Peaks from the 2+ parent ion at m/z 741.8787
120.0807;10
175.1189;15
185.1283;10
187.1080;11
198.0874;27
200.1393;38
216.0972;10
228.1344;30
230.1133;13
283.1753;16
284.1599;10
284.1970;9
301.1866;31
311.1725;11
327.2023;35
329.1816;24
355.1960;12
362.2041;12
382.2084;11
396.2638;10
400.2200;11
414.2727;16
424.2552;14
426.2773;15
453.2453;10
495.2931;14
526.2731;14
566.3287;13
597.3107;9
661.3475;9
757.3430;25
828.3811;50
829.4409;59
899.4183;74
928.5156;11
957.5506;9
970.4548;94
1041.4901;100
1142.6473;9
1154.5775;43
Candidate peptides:
1. GTGLLAAAAC(+57.02)AGFFR | 0.99
Molecular formula: C66H103N19O18S; Monoisotopic mass: 1481.7449 Da; Bonds covered: 10 of 14; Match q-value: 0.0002; Protein match: Phosphatidylserine decarboxylase proenzyme (psd, P9WHQ5); Protein positions: 50-64; Taxon: Mycobacterium tuberculosis; Observed mass: 1481.743 Da; Order taken from the database: G1-G3, G12-F14
What each peak is:
| m/z | ion |
|---|---|
| 1041.4901 | y10+ |
| 970.4548 | y9+ |
| 899.4183 | y8+ |
| 828.3811 | y7+ |
| 1154.5775 | y11+ |
| 301.1866 | a4+ |
| 198.0874 | b3-H2O+ |
| 757.3430 | y6+ |
| 329.1816 | b4+ |
| 175.1189 | y1+ |
| 495.2931 | b6-H2O+ |
| 526.2731 | y4+ |
| 424.2552 | b5-H2O+ |
| 566.3287 | b7-H2O+ |
| 311.1725 | b4-H2O+ |
| 216.0972 | b3+ |
| 120.0807 | Imm-F |
| 185.1283 | int LA |
| 597.3107 | y5+ |
| 284.1970 | int GLL |
Apparently also in the isolation window: NIVVIGSGATAVTLVPALADSGAK (3+), giving b2+ 228.1344, b3+ 327.2023, y4+ 362.2041, b4+ 426.2773, y7+ 661.3475, y9+ 829.4409, y10+ 928.5156, y12+ 1142.6473

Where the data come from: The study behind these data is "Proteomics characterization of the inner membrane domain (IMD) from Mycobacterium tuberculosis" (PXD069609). Sample species: Mycobacterium tuberculosis TBR27. Recorded for this sample: material: inner membrane domain fraction; medium: Middlebrook 7H9 with OADC. Protease for the digest: trypsin. The data come from Q Exactive.